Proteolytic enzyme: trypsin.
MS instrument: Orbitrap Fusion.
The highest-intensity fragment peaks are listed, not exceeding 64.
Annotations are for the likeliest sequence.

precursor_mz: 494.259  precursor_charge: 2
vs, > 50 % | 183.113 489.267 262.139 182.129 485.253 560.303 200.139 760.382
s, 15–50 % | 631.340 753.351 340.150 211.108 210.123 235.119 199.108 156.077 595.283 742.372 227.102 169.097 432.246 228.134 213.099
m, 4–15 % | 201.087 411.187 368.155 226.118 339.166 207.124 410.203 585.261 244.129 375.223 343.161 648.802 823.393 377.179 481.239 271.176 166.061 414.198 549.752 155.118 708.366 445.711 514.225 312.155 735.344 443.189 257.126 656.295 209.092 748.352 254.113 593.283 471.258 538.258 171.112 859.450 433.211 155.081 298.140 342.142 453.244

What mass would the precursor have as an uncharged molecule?
Taking the proton mass 1.00728 off the m/z and then multiplying by 2 gives 986.503 Da.

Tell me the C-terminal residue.
Lysine [K].

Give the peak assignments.
y2 +DK 262.139 | y3 +I 375.223 | y4 +G 432.246 | y5 +G 489.267 | y6 +A 560.303 | y7 +A 631.340 | y8 +E 760.382 | y9 +V 859.450 | b2 +QV 228.134 | y2-H2O 244.129 | y5-H2O 471.258 | y8-H2O 742.372 | b2-H2O 210.123 | b2-NH3 211.108 | b3-H2O 339.166 | b3-NH3 340.150 | b4-H2O 410.203 | b4-NH3 411.187 | b5-H2O 481.239 | b6-H2O 538.258 | b7-H2O 595.283 | b8-H2O 708.366 | b9-H2O 823.393 | a2 200.139 | parent-H2O^2+ 485.253 | GI internal 171.112 | EA internal 201.087 | AAGG internal 257.126 | GGID internal 343.161

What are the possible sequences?
QVEAAGGIDK, probability 99%
Probably mixed in: APEPTPHPAAATEGH (3+), giving y1 156.077 | b2 169.097 | y2 213.099 | b3 298.140 | y3 342.142 | y4 443.189 | y5 514.225 | y6 585.261 | y7 656.295 | y8 753.351